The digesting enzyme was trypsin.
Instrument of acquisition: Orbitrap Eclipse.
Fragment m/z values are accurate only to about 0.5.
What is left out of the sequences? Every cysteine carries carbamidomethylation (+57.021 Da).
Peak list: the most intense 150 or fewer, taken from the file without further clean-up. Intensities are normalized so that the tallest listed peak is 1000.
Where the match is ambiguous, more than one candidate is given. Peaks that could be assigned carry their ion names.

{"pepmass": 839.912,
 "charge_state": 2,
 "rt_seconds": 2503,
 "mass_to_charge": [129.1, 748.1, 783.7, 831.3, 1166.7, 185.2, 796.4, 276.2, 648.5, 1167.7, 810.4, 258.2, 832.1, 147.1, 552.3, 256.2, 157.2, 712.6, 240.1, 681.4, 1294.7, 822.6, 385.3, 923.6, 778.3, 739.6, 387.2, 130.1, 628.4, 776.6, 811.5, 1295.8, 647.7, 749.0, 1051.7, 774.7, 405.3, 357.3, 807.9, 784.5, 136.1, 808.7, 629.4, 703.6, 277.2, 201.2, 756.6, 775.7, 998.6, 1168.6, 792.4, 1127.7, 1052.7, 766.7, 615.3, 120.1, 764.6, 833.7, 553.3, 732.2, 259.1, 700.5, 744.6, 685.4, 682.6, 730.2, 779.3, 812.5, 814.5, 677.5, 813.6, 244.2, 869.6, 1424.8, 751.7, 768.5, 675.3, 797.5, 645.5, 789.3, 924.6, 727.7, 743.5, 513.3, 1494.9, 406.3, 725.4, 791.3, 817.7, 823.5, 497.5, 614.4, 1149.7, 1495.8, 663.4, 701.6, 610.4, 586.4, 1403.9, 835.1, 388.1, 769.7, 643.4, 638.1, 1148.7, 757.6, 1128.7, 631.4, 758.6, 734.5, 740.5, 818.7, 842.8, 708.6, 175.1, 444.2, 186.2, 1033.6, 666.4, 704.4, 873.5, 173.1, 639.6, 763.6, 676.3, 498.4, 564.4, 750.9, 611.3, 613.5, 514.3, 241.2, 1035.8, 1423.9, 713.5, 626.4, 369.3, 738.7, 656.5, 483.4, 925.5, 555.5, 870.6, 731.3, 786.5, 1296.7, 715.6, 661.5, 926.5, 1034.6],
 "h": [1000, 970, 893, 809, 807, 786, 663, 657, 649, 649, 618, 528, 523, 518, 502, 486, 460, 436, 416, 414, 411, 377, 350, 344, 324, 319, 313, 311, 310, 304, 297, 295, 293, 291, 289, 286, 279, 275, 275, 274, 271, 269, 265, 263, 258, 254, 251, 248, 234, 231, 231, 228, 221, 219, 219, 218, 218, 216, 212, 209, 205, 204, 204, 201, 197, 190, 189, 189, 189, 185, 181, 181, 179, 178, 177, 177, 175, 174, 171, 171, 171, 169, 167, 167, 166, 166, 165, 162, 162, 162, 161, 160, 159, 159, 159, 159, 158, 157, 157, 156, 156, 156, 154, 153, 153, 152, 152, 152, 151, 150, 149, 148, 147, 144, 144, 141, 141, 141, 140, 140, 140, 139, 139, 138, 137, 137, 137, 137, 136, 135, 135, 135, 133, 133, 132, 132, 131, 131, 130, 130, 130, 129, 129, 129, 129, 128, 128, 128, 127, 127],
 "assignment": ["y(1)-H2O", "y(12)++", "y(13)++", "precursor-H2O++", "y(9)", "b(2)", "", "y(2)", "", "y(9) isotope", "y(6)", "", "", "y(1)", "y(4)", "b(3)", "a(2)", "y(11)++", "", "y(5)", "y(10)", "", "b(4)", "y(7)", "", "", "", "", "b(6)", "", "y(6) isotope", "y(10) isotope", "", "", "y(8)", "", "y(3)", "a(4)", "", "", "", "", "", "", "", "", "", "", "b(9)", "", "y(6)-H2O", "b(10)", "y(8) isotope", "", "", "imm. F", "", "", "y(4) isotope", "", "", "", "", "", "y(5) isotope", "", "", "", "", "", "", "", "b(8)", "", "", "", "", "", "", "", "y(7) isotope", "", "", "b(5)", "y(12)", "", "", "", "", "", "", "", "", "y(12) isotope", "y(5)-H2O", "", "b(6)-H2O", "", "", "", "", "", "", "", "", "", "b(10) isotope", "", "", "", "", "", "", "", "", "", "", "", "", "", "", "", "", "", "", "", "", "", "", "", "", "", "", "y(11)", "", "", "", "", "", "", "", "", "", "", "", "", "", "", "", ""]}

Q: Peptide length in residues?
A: The peptide is 14 residues long.

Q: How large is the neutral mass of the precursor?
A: 1677.809 Da, the result of (m/z minus 1.00728) times 2.

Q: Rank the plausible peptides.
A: LAAEKDQLEEFEEK
Confidence in the match: near certain, 99%

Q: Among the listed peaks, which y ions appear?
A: y1, y2, y3, y4, y5, y6, y7, y8, y9, y10, y11, y12 and y13.

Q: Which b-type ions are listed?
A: b2, b3, b4, b5, b6, b8, b9 and b10.